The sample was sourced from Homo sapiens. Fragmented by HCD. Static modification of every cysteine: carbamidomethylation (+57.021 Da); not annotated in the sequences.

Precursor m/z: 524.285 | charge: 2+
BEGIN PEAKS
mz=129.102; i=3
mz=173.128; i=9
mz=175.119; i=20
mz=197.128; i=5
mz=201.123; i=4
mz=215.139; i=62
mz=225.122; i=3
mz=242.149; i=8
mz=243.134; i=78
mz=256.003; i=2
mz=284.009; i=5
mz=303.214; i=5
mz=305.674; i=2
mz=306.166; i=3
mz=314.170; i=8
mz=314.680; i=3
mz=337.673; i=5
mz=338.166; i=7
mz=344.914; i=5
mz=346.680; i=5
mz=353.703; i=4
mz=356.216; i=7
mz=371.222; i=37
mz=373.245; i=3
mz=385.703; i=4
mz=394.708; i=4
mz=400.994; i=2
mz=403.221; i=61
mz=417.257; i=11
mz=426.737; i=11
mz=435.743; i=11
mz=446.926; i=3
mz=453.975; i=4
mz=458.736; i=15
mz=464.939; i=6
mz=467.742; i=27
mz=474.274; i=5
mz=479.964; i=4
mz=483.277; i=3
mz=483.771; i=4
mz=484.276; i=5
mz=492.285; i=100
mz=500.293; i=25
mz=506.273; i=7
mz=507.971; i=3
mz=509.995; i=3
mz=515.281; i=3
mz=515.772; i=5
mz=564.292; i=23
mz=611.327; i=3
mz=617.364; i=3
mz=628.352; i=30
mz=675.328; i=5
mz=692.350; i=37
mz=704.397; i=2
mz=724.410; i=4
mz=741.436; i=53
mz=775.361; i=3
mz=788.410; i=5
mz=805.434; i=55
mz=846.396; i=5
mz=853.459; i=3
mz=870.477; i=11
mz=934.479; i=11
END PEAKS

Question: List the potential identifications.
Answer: LELQM[+15.9949]NKR 99%

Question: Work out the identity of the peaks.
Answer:
- y1, 175.119
- a2, 215.139
- b2-H2O, 225.122
- internal LQ, 242.149
- b2, 243.134
- y2, 303.214
- y5-CH4SO 2+, 314.680
- y5-NH3 2+, 338.166
- y5 2+, 346.680
- b3, 356.216
- y6-CH4SO 2+, 371.222
- y6-NH3 2+, 394.708
- y6 2+, 403.221
- y3, 417.257
- y7-CH4SO 2+, 435.743
- y7-H2O 2+, 458.736
- y7 2+, 467.742
- b4, 484.276
- p-CH4SO 2+, 492.285
- y4-CH4SO, 500.293
- p-H2O 2+, 515.281
- p-NH3 2+, 515.772
- y4, 564.292
- y5-CH4SO, 628.352
- y5-NH3, 675.328
- y5, 692.350
- y6-CH4SO, 741.436
- y6-NH3, 788.410
- y6, 805.434
- y7-CH4SO, 870.477
- y7, 934.479

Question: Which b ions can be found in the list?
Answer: b2, b3 and b4.

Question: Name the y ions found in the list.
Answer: y1, y2, y3, y4, y5, y6 and y7.

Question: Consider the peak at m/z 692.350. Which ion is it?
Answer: The ion y5 gives the peak at m/z 692.350; it corresponds to the last 5 residues (QMNKR), charge 1+.